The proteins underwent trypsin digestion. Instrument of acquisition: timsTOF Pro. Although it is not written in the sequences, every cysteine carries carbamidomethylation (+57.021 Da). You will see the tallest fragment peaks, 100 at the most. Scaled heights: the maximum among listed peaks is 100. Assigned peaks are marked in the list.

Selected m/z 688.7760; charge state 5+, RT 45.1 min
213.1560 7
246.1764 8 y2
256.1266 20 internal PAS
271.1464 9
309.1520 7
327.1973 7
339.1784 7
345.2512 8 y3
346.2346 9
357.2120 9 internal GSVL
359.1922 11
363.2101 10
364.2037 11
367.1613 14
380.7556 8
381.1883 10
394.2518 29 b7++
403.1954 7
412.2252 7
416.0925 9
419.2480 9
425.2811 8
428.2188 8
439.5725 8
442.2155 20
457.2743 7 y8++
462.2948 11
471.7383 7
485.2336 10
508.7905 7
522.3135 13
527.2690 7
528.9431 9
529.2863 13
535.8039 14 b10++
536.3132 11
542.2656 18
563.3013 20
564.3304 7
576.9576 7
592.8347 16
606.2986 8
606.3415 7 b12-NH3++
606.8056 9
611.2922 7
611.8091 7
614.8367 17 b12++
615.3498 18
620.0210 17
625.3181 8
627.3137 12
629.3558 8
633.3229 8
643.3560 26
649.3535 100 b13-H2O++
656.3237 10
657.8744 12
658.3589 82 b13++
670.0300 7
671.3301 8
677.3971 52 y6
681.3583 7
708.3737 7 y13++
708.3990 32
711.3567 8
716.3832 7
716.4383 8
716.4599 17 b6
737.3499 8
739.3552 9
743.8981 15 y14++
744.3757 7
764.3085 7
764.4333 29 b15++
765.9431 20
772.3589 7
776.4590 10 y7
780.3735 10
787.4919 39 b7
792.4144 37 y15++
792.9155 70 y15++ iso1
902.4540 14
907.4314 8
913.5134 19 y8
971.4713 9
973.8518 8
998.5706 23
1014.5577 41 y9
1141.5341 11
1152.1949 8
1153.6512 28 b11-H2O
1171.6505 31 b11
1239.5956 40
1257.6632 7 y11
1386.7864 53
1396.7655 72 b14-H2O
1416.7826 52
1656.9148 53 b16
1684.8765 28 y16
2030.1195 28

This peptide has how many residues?
33 residues.

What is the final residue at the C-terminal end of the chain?
Lysine, written K.

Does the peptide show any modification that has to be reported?
No, none.

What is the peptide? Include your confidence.
#1 LLVRPHAPDATGSVLEVTPASAGWTHVGFQVVK	0.99

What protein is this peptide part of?
Myo-inositol catabolism protein IolB (iolB, A0A0H3C7W4), residues 5 to 37.